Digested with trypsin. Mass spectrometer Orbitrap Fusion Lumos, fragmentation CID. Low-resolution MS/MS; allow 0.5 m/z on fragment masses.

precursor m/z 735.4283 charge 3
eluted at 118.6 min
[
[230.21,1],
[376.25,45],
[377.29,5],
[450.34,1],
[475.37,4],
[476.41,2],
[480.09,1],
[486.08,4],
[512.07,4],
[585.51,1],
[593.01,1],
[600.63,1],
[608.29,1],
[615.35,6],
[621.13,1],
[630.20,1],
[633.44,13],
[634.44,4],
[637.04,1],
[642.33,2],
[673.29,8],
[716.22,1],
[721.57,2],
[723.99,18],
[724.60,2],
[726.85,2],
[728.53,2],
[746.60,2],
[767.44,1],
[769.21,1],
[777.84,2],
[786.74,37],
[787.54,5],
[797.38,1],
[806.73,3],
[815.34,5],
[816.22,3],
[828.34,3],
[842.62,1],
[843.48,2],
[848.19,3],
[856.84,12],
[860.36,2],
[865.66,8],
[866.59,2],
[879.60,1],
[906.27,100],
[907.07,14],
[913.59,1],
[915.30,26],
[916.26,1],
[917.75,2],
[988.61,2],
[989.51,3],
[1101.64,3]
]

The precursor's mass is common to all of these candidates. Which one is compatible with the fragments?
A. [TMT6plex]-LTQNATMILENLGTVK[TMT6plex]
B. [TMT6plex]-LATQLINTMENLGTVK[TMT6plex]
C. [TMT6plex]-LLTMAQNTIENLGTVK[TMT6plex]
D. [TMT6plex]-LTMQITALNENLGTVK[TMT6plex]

D - [TMT6plex]-LTMQITALNENLGTVK[TMT6plex]. Count of matched b and y ions: 8 for A, 7 for B, 6 for C and 11 for D.

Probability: 99%
Fragment matches:
| m/z | ion |
|---|---|
| 376.25 | y1 |
| 377.29 | y1 M+1 |
| 475.37 | y2 |
| 476.41 | y2 M+1 |
| 615.35 | y4-H2O |
| 633.44 | y4 |
| 634.44 | y4 M+1 |
| 673.29 | b10²⁺ |
| 746.60 | y5 |
| 786.74 | b12²⁺ |
| 856.84 | b14-H2O²⁺ or b14-NH3²⁺ |
| 865.66 | b14²⁺ |
| 906.27 | b15-H2O²⁺ |
| 915.30 | b15²⁺ |
| 988.61 | b7 |
| 989.51 | y7 |
| 1101.64 | b8 |